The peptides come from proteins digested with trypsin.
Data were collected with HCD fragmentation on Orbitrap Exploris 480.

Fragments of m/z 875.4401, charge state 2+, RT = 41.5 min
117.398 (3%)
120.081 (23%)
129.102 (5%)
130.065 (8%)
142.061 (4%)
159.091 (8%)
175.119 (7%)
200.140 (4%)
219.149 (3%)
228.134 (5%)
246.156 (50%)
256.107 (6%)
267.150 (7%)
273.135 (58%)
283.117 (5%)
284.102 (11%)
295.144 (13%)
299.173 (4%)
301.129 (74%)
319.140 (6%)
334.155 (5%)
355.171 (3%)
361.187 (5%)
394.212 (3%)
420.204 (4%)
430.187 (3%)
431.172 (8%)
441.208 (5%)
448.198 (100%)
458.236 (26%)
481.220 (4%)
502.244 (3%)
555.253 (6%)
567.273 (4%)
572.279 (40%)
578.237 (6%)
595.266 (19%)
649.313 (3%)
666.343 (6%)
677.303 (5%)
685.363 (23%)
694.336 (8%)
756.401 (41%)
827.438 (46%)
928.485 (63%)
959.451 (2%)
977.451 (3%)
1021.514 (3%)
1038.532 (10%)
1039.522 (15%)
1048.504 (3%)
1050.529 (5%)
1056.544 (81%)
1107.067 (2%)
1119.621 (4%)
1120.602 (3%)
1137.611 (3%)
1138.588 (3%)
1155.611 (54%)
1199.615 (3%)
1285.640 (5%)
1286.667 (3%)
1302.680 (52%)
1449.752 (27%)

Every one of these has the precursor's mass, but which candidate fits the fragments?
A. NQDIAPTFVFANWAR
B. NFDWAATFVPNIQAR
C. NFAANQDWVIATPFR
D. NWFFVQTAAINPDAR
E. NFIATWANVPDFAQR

Answer: D, NWFFVQTAAINPDAR. For the b and y ions, the match counts are 2 for A, 2 for B, 1 for C, 17 for D and 1 for E.

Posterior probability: 99%
Fragment ions: y1 (175.12), y2 (246.16), y3 (361.19), y4 (458.24), y5 (572.28), y6 (685.36), y7 (756.40), y8 (827.44), y9 (928.49), y10 (1056.54), y11 (1155.61), y12 (1302.68), y13 (1449.75), b2 (301.13), b3 (448.20), b4 (595.27), b5 (694.34), y4-NH3 (441.21), y5-NH3 (555.25), y10-H2O (1038.53), y10-NH3 (1039.52), y11-H2O (1137.61), y11-NH3 (1138.59), b2-H2O (283.12), b2-NH3 (284.10), b3-H2O (430.19), b3-NH3 (431.17), b4-NH3 (578.24), b5-NH3 (677.30), b8-NH3 (977.45), a2 (273.14), a3 (420.20), a4 (567.27), a5 (666.34), int(VQ-CO) (200.14), int(VQ) (228.13), int(FF-CO) (267.15), int(FF) (295.14), int(AIN) (299.17), int(WF) (334.16), int(FFV) (394.21), int(WFF) (481.22), immonium F (120.08), immonium W (159.09)